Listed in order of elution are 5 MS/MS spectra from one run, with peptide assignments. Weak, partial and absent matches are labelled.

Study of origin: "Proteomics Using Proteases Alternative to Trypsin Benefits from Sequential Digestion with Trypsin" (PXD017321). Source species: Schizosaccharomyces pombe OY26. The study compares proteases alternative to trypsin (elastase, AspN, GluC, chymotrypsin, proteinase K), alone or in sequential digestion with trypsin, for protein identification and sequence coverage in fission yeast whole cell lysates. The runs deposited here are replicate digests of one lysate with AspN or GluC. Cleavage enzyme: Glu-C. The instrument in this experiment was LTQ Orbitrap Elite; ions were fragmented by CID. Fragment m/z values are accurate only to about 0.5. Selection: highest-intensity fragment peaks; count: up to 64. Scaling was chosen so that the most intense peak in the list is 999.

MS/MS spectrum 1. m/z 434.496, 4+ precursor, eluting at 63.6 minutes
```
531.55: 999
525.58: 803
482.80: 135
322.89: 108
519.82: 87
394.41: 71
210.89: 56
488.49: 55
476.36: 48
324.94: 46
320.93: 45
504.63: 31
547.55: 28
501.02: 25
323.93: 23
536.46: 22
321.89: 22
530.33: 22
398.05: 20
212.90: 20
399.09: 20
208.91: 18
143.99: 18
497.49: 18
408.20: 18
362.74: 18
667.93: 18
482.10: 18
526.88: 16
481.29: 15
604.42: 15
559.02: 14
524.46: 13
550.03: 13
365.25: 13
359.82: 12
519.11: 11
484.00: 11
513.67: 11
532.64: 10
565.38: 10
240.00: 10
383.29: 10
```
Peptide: (ac)-TEQIKKTFLKAKEE
Conf.: 95%
Also possible: n/a
Share of listed intensity explained: 68% | Source protein: Tryptophan synthase (trp2, O13831) | Taxon: Schizosaccharomyces pombe
Ions assigned:
  322.89 y8^3+
  476.36 y4
  488.49 y12^3+
  525.58 y13-H2O^3+
  531.55 y13^3+
  547.55 y9^2+

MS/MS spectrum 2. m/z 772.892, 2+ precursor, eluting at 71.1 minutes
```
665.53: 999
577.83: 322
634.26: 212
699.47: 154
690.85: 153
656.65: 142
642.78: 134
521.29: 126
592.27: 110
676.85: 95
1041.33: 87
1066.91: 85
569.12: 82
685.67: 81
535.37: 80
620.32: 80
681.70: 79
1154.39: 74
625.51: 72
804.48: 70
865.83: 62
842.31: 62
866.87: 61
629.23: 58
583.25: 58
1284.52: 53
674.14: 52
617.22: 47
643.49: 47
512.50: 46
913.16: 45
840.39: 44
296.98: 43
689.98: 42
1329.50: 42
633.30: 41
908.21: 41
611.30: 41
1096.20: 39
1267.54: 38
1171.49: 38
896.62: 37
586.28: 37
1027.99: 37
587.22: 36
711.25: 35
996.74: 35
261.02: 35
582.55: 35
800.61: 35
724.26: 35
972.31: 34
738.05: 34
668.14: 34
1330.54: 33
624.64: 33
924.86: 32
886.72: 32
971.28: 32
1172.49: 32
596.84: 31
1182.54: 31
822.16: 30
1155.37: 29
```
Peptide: no peptide assigned

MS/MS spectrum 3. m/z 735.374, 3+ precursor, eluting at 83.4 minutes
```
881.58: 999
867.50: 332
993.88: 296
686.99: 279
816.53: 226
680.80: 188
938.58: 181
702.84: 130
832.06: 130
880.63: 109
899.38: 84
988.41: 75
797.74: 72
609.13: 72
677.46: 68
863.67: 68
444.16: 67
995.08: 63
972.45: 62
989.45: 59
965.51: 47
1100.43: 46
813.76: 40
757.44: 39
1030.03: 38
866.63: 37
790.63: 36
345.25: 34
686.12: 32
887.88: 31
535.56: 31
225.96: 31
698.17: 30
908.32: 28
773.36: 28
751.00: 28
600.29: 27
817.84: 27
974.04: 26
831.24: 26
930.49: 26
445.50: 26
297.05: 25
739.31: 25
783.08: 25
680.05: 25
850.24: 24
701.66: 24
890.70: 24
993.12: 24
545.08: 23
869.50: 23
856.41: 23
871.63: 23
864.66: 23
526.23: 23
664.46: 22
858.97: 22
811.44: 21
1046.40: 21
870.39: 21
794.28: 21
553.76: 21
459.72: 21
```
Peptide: IFPRQC(cam)ADTVMRWVPKAE
Conf.: 90%
Also possible: n/a
Share of listed intensity explained: 25% | Source protein: Probable asparagine synthetase [glutamine-hydrolyzing] (asn1, P78753) | Taxon: Schizosaccharomyces pombe
Ions assigned:
  444.16 y4
  680.80 b17-NH3^3+ or b17-H2O^3+
  856.41 b7-NH3
  867.50 y7-H2O
  880.63 b14^2+
  972.45 y16^2+
  988.41 b8
  989.45 b8 isotope
  993.88 b16^2+

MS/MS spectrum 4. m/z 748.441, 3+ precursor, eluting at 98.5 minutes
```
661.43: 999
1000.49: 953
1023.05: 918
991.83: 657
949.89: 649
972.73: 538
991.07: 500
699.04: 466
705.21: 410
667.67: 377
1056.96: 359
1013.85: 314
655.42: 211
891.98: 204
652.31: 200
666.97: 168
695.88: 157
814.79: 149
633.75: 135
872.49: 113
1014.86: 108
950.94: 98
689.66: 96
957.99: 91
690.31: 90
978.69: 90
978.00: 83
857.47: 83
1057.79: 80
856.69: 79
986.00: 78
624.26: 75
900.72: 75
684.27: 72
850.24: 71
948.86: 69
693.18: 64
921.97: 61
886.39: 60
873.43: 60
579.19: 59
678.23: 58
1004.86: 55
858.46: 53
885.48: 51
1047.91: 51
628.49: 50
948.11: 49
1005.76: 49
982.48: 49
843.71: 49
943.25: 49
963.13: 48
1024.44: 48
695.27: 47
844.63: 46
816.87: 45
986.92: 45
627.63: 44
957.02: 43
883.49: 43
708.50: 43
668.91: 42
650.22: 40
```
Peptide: AKTTVDLARSIVRTSLGQTLL
Conf.: 95%
Also possible: n/a
Share of listed intensity explained: 30% | Source protein: Arginase (aru1, Q10066) | Taxon: Schizosaccharomyces pombe
Ions assigned:
  633.75 b18^3+
  814.79 y15^2+
  857.47 b16^2+
  872.49 y16^2+
  949.89 b18^2+
  1000.49 b19^2+
  1023.05 y19^2+
  1056.96 b20^2+

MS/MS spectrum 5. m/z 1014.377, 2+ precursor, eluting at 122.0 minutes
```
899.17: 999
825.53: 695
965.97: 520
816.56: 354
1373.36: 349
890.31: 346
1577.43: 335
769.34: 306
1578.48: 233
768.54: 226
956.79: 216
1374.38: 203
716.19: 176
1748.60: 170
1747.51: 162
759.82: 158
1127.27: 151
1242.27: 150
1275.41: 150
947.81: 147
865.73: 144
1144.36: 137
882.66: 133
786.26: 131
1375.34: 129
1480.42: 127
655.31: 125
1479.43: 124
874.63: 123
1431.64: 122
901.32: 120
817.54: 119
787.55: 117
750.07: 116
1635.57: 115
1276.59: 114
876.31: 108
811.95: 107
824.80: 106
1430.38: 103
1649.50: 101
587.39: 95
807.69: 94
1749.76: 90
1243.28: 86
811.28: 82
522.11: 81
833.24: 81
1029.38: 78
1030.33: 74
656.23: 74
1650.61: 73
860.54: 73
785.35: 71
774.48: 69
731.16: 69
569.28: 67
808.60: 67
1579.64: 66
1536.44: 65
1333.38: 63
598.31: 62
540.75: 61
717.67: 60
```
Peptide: no confident match